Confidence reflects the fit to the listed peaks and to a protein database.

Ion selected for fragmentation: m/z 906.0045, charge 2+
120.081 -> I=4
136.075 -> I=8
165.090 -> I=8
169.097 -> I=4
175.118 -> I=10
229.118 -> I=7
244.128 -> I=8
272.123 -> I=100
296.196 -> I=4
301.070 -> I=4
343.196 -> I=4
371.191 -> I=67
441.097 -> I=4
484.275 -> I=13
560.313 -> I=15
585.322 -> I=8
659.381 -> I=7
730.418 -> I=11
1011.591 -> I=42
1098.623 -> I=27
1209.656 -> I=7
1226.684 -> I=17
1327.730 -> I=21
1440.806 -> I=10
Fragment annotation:
175.12: y1+
560.31: y5+
659.38: y6+
730.42: y7+
1011.59: y10+
1098.62: y11+
1226.68: y12+
1327.73: y13+
1440.81: y14+
272.12: b2+
371.19: b3+
484.28: b4+
585.32: b5+
1209.66: y12-NH3+
244.13: a2+
343.20: a3+
169.10: internal-PA
First choice: [Carbamyl]-DIVLTQSPALAVSLGQR
How sure: probable
Modifications: carbamylation on the N-terminus | Precursor error: -0.2 ppm | Cleavages seen: 10 of 16 | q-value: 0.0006 | Order not fixed by the main ion series: D1-I2, P8-L10, S13-Q16

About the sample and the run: The origin of the sample is Rattus norvegicus. Digestion of the proteins employed trypsin.